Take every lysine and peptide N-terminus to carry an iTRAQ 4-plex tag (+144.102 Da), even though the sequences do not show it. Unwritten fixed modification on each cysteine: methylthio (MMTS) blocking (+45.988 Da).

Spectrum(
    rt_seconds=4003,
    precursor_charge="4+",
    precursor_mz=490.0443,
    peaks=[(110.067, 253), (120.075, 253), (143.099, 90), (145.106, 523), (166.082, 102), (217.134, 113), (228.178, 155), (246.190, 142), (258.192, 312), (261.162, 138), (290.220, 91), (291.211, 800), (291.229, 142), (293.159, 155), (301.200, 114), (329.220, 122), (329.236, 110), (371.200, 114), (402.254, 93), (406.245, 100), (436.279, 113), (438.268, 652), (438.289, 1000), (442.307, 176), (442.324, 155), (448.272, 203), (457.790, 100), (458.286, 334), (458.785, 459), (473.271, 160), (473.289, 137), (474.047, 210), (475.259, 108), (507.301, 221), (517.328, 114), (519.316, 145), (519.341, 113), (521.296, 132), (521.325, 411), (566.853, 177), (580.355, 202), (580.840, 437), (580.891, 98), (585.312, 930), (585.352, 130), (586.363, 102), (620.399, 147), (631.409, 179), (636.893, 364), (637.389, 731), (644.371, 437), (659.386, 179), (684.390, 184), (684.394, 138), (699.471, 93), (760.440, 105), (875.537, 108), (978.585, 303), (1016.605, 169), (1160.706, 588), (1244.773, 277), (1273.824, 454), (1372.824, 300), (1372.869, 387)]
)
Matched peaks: 291.211 -> y1; 438.289 -> y2; 585.312 -> y3; 293.159 -> y3(2+); 684.390 -> y4; 521.296 -> y7(2+); 258.192 -> b1; 329.236 -> b2; 442.307 -> b3; 644.371 -> b5; 458.785 -> b6(2+); 1160.706 -> b8; 580.840 -> b8(2+); 637.389 -> b9(2+); 1372.824 -> b10; 760.440 -> b11(2+); 261.162 -> y3-CH4SO(2+); 475.259 -> int SDK
Proposed sequence: LALSDKPFLVM[Oxidation]FK
Reliability: very high, 99%
Alternative assignments: none
Modifications: oxidation on M11
Intensity explained: 44%
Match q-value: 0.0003
Order taken from the database: S4-D5, P7-F8

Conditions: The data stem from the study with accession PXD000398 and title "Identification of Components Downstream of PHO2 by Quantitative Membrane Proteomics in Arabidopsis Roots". Material from Arabidopsis thaliana was analysed. Conditions of this sample: material: root; fraction: SCX fraction 48. The digest was prepared with trypsin. MS/MS acquired on TripleTOF 5600.